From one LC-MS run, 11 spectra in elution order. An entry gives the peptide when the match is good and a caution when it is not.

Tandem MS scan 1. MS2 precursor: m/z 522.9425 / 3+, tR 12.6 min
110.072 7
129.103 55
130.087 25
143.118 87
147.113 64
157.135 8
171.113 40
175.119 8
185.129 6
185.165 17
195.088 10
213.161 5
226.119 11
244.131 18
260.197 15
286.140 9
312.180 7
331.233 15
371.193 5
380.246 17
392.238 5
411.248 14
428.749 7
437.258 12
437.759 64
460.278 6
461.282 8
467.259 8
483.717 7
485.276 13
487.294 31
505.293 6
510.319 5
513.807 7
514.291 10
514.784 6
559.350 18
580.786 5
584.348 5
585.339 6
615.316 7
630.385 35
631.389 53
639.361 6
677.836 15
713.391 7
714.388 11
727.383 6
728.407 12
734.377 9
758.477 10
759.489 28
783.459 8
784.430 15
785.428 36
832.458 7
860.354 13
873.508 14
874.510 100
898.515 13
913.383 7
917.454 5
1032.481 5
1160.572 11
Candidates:
#1 VLGHKDYDEVVHR - 0.90
Interpreted peaks:
  185.165 a2
  677.836 y11++
  411.248 y3
  1160.572 y9
  734.377 y12++
  175.119 y1
  110.072 imm. H
  312.180 y2
  639.361 y5
  510.319 y4
  213.161 b2
  580.786 y9++
  917.454 y7
  1032.481 y8
Looks chimeric with: AVDKAVEAIK [z=2] - y1 147.113, b2 171.113, y2 260.197, b3 286.140, y4 460.278, b5 485.276, y5 559.350, b6 584.348, y6 630.385, b7 713.391, y7 758.477, b8 784.430, y8 873.508

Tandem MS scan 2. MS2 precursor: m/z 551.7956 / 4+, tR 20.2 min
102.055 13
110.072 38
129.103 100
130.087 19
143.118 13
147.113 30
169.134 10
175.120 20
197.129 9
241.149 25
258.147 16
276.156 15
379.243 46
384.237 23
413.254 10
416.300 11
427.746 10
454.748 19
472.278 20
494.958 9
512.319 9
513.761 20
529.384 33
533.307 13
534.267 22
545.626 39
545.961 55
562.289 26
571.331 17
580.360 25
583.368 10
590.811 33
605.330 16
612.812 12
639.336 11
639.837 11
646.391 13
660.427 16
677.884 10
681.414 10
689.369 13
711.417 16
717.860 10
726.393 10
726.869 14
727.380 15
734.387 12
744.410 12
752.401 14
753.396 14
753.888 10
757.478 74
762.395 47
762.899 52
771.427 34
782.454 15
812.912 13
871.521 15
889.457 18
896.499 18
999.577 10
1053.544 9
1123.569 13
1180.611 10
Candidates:
#1 ARGVPVTAEVTPHHFTLTDR - 0.99
Interpreted peaks:
  762.899 y13++ isotope
  762.395 y13++
  110.072 imm. H
  562.289 y9++
  580.360 b6
  241.149 b5++
  384.237 b4
  175.120 y1
  513.761 y8++
  889.457 y7
  605.330 y5
  726.869 y12++
  752.401 y6
  812.912 y14++
  102.055 imm. E
  1123.569 y9
  612.812 y10++
  734.387 y6-H2O
  681.414 b7
  717.860 y12-H2O++

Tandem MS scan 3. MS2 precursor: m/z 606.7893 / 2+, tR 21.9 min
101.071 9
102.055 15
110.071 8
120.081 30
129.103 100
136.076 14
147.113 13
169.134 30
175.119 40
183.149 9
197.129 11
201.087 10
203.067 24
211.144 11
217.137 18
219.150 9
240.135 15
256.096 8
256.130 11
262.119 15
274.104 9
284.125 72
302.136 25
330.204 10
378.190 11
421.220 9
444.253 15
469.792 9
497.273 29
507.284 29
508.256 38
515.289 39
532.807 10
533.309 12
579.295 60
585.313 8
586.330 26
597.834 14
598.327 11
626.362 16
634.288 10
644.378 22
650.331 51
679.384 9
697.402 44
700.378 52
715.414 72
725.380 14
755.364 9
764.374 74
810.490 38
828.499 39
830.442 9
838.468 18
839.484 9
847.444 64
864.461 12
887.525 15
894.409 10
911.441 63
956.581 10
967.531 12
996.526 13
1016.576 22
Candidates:
#1 DSVFNAASVM[+15.9949]R - 0.99
Interpreted peaks:
  764.374 y7
  284.125 b3-H2O
  847.444 y8-CH4SO
  911.441 y8
  579.295 y5
  700.378 y7-CH4SO
  650.331 y6
  175.119 y1
  508.256 y4
  120.081 imm. F
  586.330 y6-CH4SO
  302.136 b3
  203.067 b2
  894.409 y8-NH3
  634.288 b6
  421.220 y3

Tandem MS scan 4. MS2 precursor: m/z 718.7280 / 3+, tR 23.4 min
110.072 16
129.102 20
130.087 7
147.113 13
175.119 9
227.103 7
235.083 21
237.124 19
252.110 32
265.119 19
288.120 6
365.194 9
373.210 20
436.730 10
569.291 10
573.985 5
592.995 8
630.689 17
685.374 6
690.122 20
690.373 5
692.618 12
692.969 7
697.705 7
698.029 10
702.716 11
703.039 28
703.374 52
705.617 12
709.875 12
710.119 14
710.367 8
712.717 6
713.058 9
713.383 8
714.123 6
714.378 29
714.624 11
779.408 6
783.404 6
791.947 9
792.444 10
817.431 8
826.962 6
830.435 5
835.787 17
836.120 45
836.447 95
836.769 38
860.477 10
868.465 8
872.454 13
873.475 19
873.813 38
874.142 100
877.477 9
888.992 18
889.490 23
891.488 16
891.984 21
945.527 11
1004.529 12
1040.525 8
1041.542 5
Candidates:
#1 TYIGHGGKEIVERVLEPEK - 0.90
Interpreted peaks:
  889.490 y16++ isotope
  891.984 b16++ isotope
  373.210 y3
  129.102 y1-H2O
  265.119 b2
  237.124 a2
  888.992 y16++
  630.689 y17+++
  891.488 b16++
  110.072 imm. H
  147.113 y1
  1004.529 b18++
  945.527 y17++
  792.444 y14++ isotope
  860.477 y15++
  791.947 y14++
  713.058 parent-NH3+++
  592.995 y16+++
  130.087 y1-NH3
  712.717 parent-H2O+++
  826.962 b15++

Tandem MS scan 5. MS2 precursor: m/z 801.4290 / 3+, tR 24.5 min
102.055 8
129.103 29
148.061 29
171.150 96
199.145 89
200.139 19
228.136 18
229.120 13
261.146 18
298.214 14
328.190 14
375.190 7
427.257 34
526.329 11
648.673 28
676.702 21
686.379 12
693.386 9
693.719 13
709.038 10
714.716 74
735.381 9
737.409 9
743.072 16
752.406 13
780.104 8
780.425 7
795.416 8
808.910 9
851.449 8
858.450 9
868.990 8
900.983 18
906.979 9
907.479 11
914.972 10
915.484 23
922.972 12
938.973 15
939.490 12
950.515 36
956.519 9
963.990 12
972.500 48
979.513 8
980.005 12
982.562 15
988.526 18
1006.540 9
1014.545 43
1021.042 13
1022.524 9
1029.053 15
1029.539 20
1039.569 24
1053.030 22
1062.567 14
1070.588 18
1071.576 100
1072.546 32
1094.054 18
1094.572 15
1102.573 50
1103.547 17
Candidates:
#1 VVVEVKSELEKM[+15.9949]REQVQNIE - 0.90
Interpreted peaks:
  1071.576 b18++
  171.150 a2
  199.145 b2
  1102.573 y18++
  1014.545 b17++
  950.515 b16++
  427.257 b4
  148.061 y1
  1053.030 y17++
  200.139 int(QV-CO)
  261.146 y2
  988.526 y16++
  900.983 b15++
  228.136 int(QV)
  1094.054 y18-NH3++
  938.973 y15++
  328.190 int(VVE)
  298.214 b3
  1062.567 b18-H2O++
  229.120 int(VE)
  1021.042 y17-CH4SO++
  980.005 y16-NH3++
  907.479 y15-CH4SO++ isotope
  526.329 b5
  906.979 y15-CH4SO++
  735.381 y18+++
  956.519 y16-CH4SO++
  979.513 y16-H2O++
  102.055 imm. E
  795.416 parent-H2O+++
  375.190 y3

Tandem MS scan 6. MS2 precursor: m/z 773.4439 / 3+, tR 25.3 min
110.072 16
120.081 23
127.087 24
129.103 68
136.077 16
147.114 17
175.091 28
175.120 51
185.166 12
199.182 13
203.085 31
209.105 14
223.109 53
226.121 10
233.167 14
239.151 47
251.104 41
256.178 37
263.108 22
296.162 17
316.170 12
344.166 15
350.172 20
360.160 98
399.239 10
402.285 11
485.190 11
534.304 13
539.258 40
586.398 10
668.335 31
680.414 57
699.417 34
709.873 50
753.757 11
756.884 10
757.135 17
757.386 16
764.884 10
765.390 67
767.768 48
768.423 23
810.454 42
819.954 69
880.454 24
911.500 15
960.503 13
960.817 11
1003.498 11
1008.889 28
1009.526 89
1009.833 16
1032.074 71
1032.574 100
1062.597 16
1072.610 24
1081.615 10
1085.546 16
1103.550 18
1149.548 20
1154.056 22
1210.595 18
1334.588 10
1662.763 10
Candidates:
#1 VRPLVDFPVVERPDAVKPER - 0.90
Interpreted peaks:
  1032.574 y18++ isotope
  1032.074 y18++
  819.954 y14++
  680.414 b6
  175.120 y1
  767.768 parent-NH3+++
  239.151 b2-NH3
  810.454 b14++
  256.178 b2
  699.417 y6
  1072.610 b19++
  120.081 imm. F
  911.500 y8
  534.304 y9++

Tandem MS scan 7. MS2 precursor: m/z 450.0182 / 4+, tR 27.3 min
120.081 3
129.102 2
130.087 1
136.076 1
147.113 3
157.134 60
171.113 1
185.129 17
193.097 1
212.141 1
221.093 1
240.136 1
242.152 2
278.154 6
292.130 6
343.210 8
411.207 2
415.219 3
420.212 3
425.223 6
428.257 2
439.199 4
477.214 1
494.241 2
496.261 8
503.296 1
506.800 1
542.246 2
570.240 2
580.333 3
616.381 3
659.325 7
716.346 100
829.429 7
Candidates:
#1 KLPDALFVIDPRKER - 0.60
#2 another sequence or form - 0.40
Interpreted peaks:
  343.210 y5++
  120.081 imm. F
  580.333 y9++
  506.800 y8++
Looks chimeric with: ALGYAFMK [z=2] - y1 147.113, b2 185.129, b3 242.152, y2 278.154, y3 425.223, y4 496.261, y5 659.325, y6 716.346, y7 829.429

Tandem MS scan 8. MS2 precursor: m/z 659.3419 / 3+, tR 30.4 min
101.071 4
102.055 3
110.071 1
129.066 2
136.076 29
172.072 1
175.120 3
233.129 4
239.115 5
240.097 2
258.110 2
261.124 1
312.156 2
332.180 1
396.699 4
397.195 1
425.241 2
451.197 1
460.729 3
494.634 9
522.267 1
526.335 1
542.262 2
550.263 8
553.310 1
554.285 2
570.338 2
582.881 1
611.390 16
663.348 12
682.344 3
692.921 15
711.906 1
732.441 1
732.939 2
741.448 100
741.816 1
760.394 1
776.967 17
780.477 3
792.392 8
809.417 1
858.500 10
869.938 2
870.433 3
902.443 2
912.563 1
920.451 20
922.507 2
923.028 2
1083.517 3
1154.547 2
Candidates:
#1 GNVVSPEEIVAKYGADTAR - 0.60
#2 another sequence or form - 0.40
Interpreted peaks:
  136.076 imm. Y
  102.055 imm. E
  175.120 y1
  554.285 b6
  172.072 b2
  760.394 y14++

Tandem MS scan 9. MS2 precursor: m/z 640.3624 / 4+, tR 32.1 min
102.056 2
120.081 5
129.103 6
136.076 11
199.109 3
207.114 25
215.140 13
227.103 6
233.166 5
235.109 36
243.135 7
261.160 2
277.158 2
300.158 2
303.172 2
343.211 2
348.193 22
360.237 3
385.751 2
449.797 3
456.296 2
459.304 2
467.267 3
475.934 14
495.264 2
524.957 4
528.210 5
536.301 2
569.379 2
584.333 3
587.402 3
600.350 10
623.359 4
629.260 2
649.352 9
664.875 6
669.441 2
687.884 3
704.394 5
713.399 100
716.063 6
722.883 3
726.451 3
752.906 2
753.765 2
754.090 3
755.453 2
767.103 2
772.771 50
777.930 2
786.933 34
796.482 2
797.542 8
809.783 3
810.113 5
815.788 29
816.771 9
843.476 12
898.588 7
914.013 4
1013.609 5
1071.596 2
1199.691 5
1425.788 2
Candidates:
#1 IEGIYRPILEENGYRTLGVIPR - 0.90
Interpreted peaks:
  772.771 y20+++
  815.788 y21+++
  215.140 a2
  136.076 imm. Y
  243.135 b2
  716.063 y18+++
  623.359 y11++
  914.013 y16++
  584.333 b10-NH3++
  687.884 y12++
  300.158 b3
  102.056 imm. E
  753.765 y19+++
  456.296 y8++
Looks chimeric with: AYLFPEWDTPIKVGRK [z=3] - b2 235.109, b3 348.193, y3 360.237, y4 459.304, b4 495.264, y5 587.402, y7 797.542, y8 898.588, y10 1199.691, y12 1425.788

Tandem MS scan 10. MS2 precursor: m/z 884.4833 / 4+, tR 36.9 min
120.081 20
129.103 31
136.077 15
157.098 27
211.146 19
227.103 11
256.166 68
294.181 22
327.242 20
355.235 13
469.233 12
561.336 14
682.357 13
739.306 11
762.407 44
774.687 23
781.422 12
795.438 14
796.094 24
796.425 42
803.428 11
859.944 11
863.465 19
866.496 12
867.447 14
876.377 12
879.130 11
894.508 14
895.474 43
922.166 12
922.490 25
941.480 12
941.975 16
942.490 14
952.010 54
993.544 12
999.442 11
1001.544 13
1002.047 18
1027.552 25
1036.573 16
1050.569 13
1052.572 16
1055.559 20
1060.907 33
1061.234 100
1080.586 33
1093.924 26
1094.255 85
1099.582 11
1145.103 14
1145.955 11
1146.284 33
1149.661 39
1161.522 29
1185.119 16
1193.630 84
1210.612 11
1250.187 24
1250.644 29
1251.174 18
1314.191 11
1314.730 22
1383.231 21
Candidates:
#1 VGVVTTTLHQLPEGTVLGVRGPLGNNYPIEEFK - 0.99
Interpreted peaks:
  1061.234 y29+++ isotope
  1094.255 y30+++ isotope
  1193.630 y22++
  256.166 b3
  952.010 y17++
  762.407 y6
  895.474 y16++
  796.425 y22+++ isotope
  1149.661 b11
  1060.907 y29+++
  1146.284 y32+++ isotope
  1080.586 y20++
  129.103 a2
  157.098 b2
  1093.924 y30+++
  1250.187 y23++
  796.094 y22+++
  294.181 y2
  327.242 a4
  120.081 imm. F
  211.146 int(LP)
  1002.047 y18++ isotope
  1036.573 b10
  1185.119 y22-NH3++
  136.077 imm. Y
  1145.103 y21++
  1001.544 y18++
  355.235 b4
  469.233 int(PIEE)
  922.166 y25+++
  993.544 y27+++
  1145.955 y32+++
  227.103 int(PE)
  1314.191 y24++

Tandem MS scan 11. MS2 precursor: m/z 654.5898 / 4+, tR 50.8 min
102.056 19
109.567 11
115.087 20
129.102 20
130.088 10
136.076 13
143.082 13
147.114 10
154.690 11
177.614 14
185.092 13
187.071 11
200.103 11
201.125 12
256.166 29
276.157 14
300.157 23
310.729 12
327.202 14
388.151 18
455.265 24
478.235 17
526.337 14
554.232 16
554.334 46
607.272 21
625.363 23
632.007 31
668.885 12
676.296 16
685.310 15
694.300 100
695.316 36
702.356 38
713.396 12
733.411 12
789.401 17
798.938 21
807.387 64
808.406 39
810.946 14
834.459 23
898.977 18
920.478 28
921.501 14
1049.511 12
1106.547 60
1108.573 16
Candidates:
#1 AAIAQVASISANDPSIGELISEAMEK - 0.99
Interpreted peaks:
  694.300 y6
  807.387 y7
  1106.547 y10
  554.334 b6
  702.356 y13++
  256.166 b3
  920.478 y8
  455.265 b5
  300.157 int(IGE)
  625.363 b7
  607.272 y5
  115.087 a2
  129.102 y1-H2O
  102.056 imm. E
  478.235 y4
  676.296 y6-H2O
  276.157 y2
  526.337 a6
  327.202 b4
  185.092 int(PS)
  143.082 b2
  201.125 int(SI)
  1049.511 y9
  200.103 int(AQ)
  187.071 int(GE)
  147.114 y1
  130.088 y1-NH3

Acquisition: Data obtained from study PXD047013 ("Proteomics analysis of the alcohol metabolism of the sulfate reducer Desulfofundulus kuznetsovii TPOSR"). Taxonomy: Desulfofundulus sp. TPOSR. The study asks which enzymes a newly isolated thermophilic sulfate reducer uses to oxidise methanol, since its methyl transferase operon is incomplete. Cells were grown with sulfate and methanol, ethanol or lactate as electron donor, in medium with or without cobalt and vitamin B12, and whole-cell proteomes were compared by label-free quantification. Sample details: strain: TPOSR (DSM 110707); genome: GCF_011393055.1; material: cells; treatment: lactate (20 mM) as electron donor; time: mid-exponential phase. Proteins were subjected to digestion with trypsin. Recorded with HCD fragmentation (instrument: Orbitrap Exploris 480).